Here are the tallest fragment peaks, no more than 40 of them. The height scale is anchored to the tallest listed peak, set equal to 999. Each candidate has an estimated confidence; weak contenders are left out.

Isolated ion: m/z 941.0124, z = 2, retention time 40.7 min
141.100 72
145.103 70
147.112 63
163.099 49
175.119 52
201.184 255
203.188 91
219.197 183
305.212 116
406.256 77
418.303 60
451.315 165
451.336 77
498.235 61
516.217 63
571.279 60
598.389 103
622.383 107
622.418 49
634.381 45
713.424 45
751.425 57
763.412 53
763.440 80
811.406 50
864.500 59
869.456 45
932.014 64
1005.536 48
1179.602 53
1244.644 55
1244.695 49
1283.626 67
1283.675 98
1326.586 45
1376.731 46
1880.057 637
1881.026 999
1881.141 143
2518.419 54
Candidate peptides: {"(+304.21)-TVEEIYEDFK(+304.21)": 0.90}
Theoretical neutral mass: 1880.0029 Da
Precursor error: +3.9 ppm
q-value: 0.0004
From protein: PHD finger protein ALFIN-LIKE (Ahy_A08g039013, A0A444Y8V9)
Location: 7-16
Organism: Arachis hypogaea
Neutral mass: 1880.010 Da
What each peak is: 451.315 -> y1 | 598.389 -> y2 | 713.424 -> y3 | 1005.536 -> y5 | 406.256 -> b1 | 634.381 -> b3 | 763.412 -> b4 | 1283.626 -> b8 | 932.014 -> precursor-H2O^2+ | 305.212 -> intact tag

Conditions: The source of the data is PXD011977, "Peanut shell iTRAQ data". Derived from Arachis hypogaea. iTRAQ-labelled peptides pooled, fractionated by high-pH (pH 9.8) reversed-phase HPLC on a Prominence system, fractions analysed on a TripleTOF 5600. The sample: run type: fraction series; material: shell; extract: high-pH reversed-phase peptide fraction; itraq channels: mixed treatment conditions. Proteolysis: trypsin. The mass spectrometer used for acquisition was TripleTOF 5600.